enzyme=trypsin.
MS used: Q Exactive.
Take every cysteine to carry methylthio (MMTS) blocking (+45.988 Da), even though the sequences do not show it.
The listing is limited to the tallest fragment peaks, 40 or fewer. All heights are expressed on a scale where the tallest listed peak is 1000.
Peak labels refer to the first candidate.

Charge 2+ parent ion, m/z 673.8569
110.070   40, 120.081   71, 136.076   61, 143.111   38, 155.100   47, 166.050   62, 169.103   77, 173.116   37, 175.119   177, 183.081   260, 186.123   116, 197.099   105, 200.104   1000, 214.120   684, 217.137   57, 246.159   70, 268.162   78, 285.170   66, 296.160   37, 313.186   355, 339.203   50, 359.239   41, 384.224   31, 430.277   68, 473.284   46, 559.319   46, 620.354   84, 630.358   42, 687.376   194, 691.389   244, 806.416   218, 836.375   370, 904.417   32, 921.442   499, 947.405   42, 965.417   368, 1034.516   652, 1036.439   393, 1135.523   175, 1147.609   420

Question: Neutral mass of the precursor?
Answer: From (m/z − 1.00728) × 2 we get 1345.699 Da.

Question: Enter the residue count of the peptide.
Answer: Residue count: 12.

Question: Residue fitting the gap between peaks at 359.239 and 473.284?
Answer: The separation is 114.045, consistent with asparagine (N) at residue mass 114.043.

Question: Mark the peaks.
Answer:
| m/z | ion |
|---|---|
| 175.119 | y1 |
| 246.159 | y2 |
| 359.239 | y3 |
| 473.284 | y4 |
| 620.354 | y5 |
| 691.389 | y6 |
| 806.416 | y7 |
| 921.442 | y8 |
| 1034.516 | y9 |
| 1147.609 | y10 |
| 200.104 | b2 |
| 313.186 | b3 |
| 904.417 | y8-NH3 |
| 296.160 | b3-NH3 |
| 120.081 | immonium F |

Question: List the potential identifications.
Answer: AQIIDDAFNLAR
Probability correct: 99%
Likely co-fragmented peptide: VNVAECGAEALAR [z=2] - b2 214.120, b4 384.224, y4 430.277, y5 559.319, y6 630.358, y7 687.376, y8 836.375, y9 965.417, y11 1135.523